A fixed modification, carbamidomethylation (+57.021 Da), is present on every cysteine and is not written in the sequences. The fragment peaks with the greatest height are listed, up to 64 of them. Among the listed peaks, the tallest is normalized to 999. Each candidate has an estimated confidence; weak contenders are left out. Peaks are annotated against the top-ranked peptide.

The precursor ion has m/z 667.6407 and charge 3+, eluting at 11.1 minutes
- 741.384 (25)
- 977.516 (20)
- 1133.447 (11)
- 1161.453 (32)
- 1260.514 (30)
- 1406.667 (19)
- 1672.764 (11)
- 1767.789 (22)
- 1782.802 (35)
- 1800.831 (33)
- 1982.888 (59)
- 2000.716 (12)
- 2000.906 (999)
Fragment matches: 741.38: y7; 977.52: y9 +HV; 1406.67: y14; 1672.76: y16 +HE; 1800.83: y17 +Q; 1161.45: b11; 1260.51: b12 +V; 1767.79: b17; 1782.80: y17-H2O; 2000.91: prec
Candidate sequences:
1. AEQHEGGEADHVAGHIESK (prob. 90%)
Mods: none
Chemical formula: C82H125N27O32
Share of listed intensity explained: 94%
Order not shown by the fragments: A1-E2, H4-E5, G6-D10, A13-E17, S18-K19

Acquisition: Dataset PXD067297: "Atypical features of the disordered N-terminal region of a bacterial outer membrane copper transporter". This one is from Caulobacter vibrioides NA1000. Conditions of this sample: strain: NA1000; medium: PYE. Digestion protease: trypsin. Note that the instrument was timsTOF Pro.